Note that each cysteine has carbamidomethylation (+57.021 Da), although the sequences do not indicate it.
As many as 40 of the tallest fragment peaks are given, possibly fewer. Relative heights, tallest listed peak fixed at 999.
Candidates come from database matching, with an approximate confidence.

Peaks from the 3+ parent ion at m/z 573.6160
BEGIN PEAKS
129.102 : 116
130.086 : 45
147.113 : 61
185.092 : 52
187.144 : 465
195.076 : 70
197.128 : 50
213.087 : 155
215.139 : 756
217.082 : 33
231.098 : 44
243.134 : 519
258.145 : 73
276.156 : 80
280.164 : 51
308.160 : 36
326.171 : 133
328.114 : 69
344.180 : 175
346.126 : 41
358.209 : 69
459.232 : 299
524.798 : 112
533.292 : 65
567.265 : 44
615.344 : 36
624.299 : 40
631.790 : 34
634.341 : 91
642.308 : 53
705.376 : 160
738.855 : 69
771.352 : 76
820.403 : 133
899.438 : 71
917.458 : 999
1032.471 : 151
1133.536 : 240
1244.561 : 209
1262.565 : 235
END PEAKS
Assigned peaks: 147.11 (y1 +K); 276.16 (y2 +E); 533.29 (y4 +KE); 634.34 (y5 +T); 705.38 (y6 +A); 820.40 (y7 +D); 917.46 (y8 +P); 459.23 (y8^2); 1133.54 (y10 +TD); 567.27 (y10^2); 1262.57 (y11 +E); 631.79 (y11^2); 738.86 (y13^2 +TL); 243.13 (b2 +IE); 344.18 (b3 +T); 899.44 (b8); 129.10 (y1-H2O); 130.09 (y1-NH3); 258.15 (y2-H2O); 1244.56 (y11-H2O); 326.17 (b3-H2O); 215.14 (a2); 185.09 (DP-CO internal); 213.09 (DP internal); 217.08 (TD internal); 231.10 (ET internal); 328.11 (DPD internal); 346.13 (ETD internal); 642.31 (PDATKE internal)
Top hit: IETLETDPDATKEEK 99%
Chemical formula: C72H119N17O31; Error: +0.2 ppm; Bond coverage: 11 of 14; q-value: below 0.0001; Protein: Nucleoporin NUP82 (SMACR_05282, A0A8S8ZLS3); Residues: 317-331; Organism: Sordaria macrospora; Observed mass: 1717.826 Da; Order taken from the database: I1-E2, T6-D7, K12-E13

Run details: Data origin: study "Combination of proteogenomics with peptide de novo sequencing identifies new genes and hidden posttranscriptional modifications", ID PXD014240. The specimen is from Sordaria macrospora. Digested with trypsin.